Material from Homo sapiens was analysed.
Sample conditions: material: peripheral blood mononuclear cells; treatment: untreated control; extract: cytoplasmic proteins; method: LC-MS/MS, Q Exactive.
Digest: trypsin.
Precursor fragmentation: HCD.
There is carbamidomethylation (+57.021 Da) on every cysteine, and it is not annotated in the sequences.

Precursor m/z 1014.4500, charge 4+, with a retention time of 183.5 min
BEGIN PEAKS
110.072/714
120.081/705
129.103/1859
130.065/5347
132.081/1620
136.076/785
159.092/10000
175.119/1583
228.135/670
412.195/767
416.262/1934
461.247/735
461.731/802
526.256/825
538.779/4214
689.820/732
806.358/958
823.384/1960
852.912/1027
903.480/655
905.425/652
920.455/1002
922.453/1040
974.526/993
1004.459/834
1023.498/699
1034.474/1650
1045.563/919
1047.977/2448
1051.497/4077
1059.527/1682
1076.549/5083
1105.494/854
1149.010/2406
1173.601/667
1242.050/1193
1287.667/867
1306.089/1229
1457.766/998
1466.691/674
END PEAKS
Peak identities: 175.119 is y1, 416.262 is y3, 1076.549 is y8, 538.779 is y8^2+, 852.912 is y13^2+, 1004.459 is y16^2+, 1047.977 is y17^2+, 1105.494 is y18^2+, 1149.010 is y19^2+, 1242.050 is y20^2+, 1306.089 is y22^2+, 1059.527 is y8-NH3, 136.076 is Y immonium, 159.092 is W immonium
Candidate sequences:
#1 (ac)-M(ox)RNPWGEVEWTGAWSDSSSEWNNVDPYERDQLR [probable]
Precursor error: +2.4 ppm
Backbone bonds with an ion: 10 of 32
Protein match: Calpain-1 catalytic subunit (CAPN1, P07384)
Residues: 294-326
Organism: Homo sapiens
Neutral mass: 4053.771 Da